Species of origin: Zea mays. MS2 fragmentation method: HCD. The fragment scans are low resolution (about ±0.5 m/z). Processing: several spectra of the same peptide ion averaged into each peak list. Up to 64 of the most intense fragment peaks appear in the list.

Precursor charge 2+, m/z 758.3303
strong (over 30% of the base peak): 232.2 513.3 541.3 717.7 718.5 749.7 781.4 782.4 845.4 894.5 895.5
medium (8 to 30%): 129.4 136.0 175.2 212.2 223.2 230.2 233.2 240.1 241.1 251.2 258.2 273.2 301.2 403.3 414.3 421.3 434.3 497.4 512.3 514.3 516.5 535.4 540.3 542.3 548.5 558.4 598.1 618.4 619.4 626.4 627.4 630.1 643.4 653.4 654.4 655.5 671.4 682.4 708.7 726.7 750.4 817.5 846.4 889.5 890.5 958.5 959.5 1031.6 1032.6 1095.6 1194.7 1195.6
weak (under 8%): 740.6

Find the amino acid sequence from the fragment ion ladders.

The precursor at m/z 758.3303, charge 2+, has a neutral mass of 1514.646 Da.

y series from the C-terminal end, starting value H2O + H+ (19.018):
y1 175.2: +156.2 = R
y2 232.2: +57.0 = G
y4 434.3: +202.1 = possibly A + M, or C + V, or D + S, or T + T (order not shown)
y5 535.4: +101.1 = T
y6 682.4: +147.0 = tentatively F, or M(+15.99)
y7 845.4: +163.0 = Y
y8 958.5: +113.1 = L/I
y9 1095.6: +137.1 = H
Interval from the last y ion to the full peptide (MH+): 420.1 = residues left unassigned

The b ladder begins at 1.007 (a proton) and is read from the N-terminus:
b2 258.2: +257.2 = possibly A + W, or E + K/Q, or R + T (order not shown)
b3 421.3: +163.1 = Y
b4 558.4: +137.1 = H
b5 671.4: +113.0 = L/I

Together the steps give [257.2 Da]YHLY[147.0 Da]T[202.1 Da]GR, with each open stretch written as its mass. I and L are not distinguished.

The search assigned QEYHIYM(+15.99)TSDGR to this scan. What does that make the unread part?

257.2 = QE (calculated 257.101)
147.0 = M(+15.99) (calculated 147.035)
202.1 = SD (calculated 202.059)
The whole peptide comes to 1514.646 Da, against 1514.646 measured.

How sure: 99%
Fragment matches: y2 = 232.2; b4-NH3 = 541.3; precursor-H2O++ = 749.7; y7 = 845.4; y8 = 958.5; y7 iso1 = 846.4; b4-H2O = 540.3; b5-NH3 = 654.4; b2-H2O = 240.1; b4-NH3 iso1 = 542.3; b3-H2O = 403.3; b4 = 558.4; y5 = 535.4; imm Y = 136.0; y9++ = 548.5; y8 iso1 = 959.5; b2 = 258.2; b3 = 421.3; b5-H2O = 653.4; y6 = 682.4; y9 = 1095.6; b5-NH3 iso1 = 655.5; a2 = 230.2; b6-NH3 = 817.5; a5 = 643.4; b5 = 671.4; y10++ = 630.1; y1 = 175.2; y4 = 434.3